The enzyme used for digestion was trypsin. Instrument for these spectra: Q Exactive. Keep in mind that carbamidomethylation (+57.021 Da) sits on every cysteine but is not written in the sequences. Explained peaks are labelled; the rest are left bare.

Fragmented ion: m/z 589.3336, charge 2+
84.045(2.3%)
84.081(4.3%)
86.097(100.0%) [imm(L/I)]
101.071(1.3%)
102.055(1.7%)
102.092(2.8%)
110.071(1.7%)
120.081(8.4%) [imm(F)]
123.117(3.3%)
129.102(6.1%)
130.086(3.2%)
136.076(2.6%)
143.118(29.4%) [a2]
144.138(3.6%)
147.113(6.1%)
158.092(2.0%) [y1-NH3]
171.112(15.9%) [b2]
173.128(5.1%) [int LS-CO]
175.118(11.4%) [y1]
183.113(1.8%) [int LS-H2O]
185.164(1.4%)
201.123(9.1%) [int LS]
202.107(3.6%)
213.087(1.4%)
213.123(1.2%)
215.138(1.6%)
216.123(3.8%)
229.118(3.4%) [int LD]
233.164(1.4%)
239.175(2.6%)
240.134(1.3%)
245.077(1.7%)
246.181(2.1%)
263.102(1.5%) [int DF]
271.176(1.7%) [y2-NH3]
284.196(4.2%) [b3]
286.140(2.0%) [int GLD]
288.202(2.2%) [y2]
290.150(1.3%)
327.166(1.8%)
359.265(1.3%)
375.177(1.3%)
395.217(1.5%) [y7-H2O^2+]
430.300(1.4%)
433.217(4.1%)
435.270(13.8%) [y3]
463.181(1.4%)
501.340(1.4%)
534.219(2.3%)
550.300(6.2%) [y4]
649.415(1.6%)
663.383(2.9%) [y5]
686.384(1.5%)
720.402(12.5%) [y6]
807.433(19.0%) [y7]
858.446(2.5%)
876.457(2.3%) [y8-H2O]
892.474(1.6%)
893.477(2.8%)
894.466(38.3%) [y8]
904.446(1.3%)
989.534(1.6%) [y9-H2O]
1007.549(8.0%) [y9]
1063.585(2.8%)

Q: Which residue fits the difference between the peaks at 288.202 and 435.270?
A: That is a gap of 147.068, so it matches phenylalanine (F) (residue mass 147.068).

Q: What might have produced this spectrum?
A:
- GLLSSGLDFLR, probability 0.99
Likely interfering peptide: IGIDEFAALVK [z=2] - 147.11 y1, 246.18 y2, 359.27 y3, 430.30 y4, 501.34 y5, 892.47 y8